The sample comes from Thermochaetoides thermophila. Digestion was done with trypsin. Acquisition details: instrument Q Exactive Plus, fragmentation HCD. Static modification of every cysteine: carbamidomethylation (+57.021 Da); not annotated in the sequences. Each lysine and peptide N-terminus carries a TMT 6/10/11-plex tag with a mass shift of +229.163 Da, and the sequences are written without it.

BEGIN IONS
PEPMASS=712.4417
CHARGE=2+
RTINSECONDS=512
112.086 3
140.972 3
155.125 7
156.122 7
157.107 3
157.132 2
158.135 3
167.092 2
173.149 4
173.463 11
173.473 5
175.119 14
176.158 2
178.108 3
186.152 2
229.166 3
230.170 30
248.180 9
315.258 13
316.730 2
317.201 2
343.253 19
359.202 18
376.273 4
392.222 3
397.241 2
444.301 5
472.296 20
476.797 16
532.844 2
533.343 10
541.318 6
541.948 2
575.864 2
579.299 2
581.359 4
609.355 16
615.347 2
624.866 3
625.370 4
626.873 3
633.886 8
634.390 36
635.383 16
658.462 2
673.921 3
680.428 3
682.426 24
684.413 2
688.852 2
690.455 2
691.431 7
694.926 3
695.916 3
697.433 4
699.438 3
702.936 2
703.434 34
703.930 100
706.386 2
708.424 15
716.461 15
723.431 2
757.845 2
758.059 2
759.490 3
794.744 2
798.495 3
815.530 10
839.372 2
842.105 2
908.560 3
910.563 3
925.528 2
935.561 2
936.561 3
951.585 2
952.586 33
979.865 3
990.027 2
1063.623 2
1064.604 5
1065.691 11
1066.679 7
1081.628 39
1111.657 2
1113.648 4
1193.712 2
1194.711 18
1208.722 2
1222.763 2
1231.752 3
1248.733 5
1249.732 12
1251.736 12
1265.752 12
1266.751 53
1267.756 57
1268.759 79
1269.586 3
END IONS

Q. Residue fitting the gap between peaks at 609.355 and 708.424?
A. Measured gap 99.069 versus residue mass 99.068: a match to valine (V).

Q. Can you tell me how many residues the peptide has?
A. 8 residues in total.

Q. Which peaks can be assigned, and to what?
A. y1 175.12, y3 359.20, y4 716.46, y5 815.53, y6 952.59, y6 2+ 476.80, y7 1081.63, y7 2+ 541.32, b1 343.25, b2 472.30, b3 609.36, b4 708.42, b5 2+ 533.34, y1-H2O 157.11, y4-NH3 699.44, y5-NH3 798.50, y6-NH3 935.56, y7-H2O 1063.62, y7-NH3 1064.60, b7-H2O 1231.75, a1 315.26, a2 444.30, a3 581.36, a4 680.43, parent-H2O 2+ 703.43, parent-NH3 2+ 703.93, EHVK internal 723.43, Imm-R-NH3 112.09, intact tag 230.17

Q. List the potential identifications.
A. IEHVKPSR
Probability correct: 99%
Runners-up: none in contention

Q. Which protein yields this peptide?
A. 60S ribosomal protein l21-like protein (CTHT_0011760, G0S0Z3, Chaetomium thermophilum), residues 93 to 100.

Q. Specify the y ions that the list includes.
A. y1, y3, y4, y5, y6 and y7.